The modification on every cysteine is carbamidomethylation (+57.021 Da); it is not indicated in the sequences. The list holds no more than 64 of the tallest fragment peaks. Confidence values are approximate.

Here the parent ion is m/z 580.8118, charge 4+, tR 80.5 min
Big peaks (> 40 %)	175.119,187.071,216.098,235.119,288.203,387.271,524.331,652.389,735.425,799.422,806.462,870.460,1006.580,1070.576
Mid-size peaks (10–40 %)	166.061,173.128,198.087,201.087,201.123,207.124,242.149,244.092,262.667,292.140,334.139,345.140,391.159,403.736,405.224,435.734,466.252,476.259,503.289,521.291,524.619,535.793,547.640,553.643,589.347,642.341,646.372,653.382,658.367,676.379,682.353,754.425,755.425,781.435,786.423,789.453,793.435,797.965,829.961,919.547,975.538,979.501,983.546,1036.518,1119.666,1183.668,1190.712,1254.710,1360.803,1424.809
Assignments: 175.119 is y1 +R | 288.203 is y2 +I | 387.271 is y3 +V | 524.331 is y4 +H | 262.667 is y4++ | 652.389 is y5 +Q | 799.422 is y6 +M(ox) | 870.460 is y7 +A | 435.734 is y7++ | 983.546 is y8 +I | 1070.576 is y9 +S | 535.793 is y9++ | 1183.668 is y10 +I | 1424.809 is y13 +GLA | 781.435 is y14++ +H | 521.291 is y14+++ | 829.961 is y15++ +P | 553.643 is y15+++ | 216.098 is b3 +TGG | 345.140 is b4 +E | 735.425 is y6-CH4SO | 806.462 is y7-CH4SO | 403.736 is y7-CH4SO++ | 919.547 is y8-CH4SO | 1006.580 is y9-CH4SO | 1119.666 is y10-CH4SO | 1360.803 is y13-CH4SO | 797.965 is y15-CH4SO++ | 198.087 is b3-H2O | 173.128 is IS-CO internal | 187.071 is GE internal | 201.123 is IS internal | 207.124 is PH-CO internal | 235.119 is PH internal | 242.149 is GLA internal | 244.092 is GGE internal | 292.140 is PHG internal | 334.139 is GEF internal | 391.159 is GGEF internal | 405.224 is GLPH internal | 476.259 is PHGLA internal | 589.347 is PHGLAI internal
Proposed peptide: TGGEFGLPHGLAISIAM(ox)QHVIR (very strong, 99%)
Modified residues: oxidation on M17
Chemical formula: C103H166N30O29S
Calculated monoisotopic mass: 2319.2158 Da
Matched intensity: 78%
From protein: Aldehyde-alcohol dehydrogenase (adhE, A0AAX1K2M4)
Residues: 758-779
Organism: Streptococcus mutans
Neutral mass: 2319.218 Da

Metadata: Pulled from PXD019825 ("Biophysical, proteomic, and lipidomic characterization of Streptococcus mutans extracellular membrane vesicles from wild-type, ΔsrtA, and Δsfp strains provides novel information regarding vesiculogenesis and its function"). Sample species: Streptococcus mutans serotype C. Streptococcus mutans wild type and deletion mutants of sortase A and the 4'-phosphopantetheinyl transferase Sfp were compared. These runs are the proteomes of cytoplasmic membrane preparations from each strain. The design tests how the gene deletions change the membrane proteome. Experimental condition: material: cytoplasmic membrane; medium: Terleckyj defined medium; genotype: srtA deletion. The proteins had been digested by trypsin. The mass spectrometer used for acquisition was Q Exactive HF.